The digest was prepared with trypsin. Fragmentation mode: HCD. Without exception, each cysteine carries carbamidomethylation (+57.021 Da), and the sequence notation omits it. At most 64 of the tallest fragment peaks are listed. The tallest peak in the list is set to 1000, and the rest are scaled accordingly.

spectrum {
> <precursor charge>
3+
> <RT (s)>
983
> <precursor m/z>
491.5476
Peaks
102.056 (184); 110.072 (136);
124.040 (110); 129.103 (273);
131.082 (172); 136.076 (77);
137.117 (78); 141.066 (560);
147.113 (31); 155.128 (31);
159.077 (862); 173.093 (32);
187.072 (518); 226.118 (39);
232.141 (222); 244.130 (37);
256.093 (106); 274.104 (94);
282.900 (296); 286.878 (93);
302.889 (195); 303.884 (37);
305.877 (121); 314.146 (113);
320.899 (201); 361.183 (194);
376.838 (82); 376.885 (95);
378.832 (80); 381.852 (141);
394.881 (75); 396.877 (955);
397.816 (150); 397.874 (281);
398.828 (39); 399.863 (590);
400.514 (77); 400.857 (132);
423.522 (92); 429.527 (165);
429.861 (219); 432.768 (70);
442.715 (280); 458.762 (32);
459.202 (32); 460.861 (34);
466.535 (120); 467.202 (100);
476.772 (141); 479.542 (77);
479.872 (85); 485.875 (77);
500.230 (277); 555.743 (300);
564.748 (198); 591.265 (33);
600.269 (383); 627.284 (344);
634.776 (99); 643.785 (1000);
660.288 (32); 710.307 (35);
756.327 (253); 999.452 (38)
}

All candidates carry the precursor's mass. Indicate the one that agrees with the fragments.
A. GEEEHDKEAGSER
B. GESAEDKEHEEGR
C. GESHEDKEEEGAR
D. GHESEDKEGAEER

Answer: B
How many b and y ions does each candidate match? 2 for A, 13 for B, 4 for C and 0 for D.

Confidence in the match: 99%
Assigned peaks: 102.06 [immonium E], 110.07 [immonium H], 159.08 [a2], 187.07 [b2], 232.14 [y2], 244.13 [DK internal], 256.09 [b3-H2O], 274.10 [b3], 314.15 [y5²⁺], 361.18 [y3], 400.51 [y10³⁺], 429.53 [y11³⁺], 429.86 [y11³⁺ isotope], 442.72 [y7²⁺], 485.88 [parent-NH3³⁺], 500.23 [y8²⁺], 555.74 [y9-H2O²⁺], 564.75 [y9²⁺], 591.27 [y10-H2O²⁺], 600.27 [y10²⁺], 627.28 [y5], 634.78 [y11-H2O²⁺], 643.79 [y11²⁺], 756.33 [y6], 999.45 [y8]